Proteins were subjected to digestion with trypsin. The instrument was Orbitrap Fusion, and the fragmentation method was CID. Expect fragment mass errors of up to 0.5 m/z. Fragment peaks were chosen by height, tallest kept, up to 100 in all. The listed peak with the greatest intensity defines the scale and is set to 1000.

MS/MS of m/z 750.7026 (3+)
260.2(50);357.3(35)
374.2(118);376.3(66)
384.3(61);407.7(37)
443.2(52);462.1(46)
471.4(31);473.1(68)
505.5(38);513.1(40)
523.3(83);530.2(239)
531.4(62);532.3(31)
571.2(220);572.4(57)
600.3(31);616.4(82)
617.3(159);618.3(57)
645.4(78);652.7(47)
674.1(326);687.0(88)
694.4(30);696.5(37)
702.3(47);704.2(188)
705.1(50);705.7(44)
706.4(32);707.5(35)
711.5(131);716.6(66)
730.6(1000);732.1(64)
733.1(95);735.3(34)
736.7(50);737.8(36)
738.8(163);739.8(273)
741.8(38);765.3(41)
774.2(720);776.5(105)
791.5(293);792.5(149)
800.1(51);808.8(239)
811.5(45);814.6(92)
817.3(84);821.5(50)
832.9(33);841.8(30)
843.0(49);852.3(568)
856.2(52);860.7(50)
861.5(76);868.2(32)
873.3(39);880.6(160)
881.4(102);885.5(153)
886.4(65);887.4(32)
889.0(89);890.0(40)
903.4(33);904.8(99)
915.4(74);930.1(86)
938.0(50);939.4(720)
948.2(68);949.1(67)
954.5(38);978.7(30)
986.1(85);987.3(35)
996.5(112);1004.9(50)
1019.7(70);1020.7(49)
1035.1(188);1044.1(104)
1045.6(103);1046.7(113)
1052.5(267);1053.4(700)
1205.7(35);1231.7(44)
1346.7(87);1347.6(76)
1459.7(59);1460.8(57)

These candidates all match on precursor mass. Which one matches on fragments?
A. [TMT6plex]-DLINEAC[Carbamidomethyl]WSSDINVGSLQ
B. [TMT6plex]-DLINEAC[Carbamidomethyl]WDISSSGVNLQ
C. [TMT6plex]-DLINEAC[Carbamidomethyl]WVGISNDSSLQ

(B)
Per candidate, the matched b and y ions number 10 for A, 17 for B and 8 for C.

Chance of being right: 0.99
Peak labels:
y2+ 260.2
y3+ 374.2
y4+ 473.1
y5+ 530.2
y6+ 617.3
y7+ 704.2
y8+ 791.5
y11+ 1205.7
b3+ 571.2
b5+ 814.6
b6+ 885.5
b7+ 1045.6
b7++ 523.3
b8+ 1231.7
b8++ 616.4
b9+ 1346.7
b9++ 674.1
b10+ 1459.7
b10++ 730.6
b11++ 774.2
b12++ 817.3
b15++ 939.4
b17++ 1052.5
y6-NH3+ 600.3
b13-H2O++ 852.3
b14-H2O++ 880.6
b15-H2O++ 930.1
y5+ isotope 531.4
b3+ isotope 572.4
y6+ isotope 618.3
y7+ isotope 705.1
y8+ isotope 792.5
b6+ isotope 886.4
b9+ isotope 1347.6
b10+ isotope 1460.8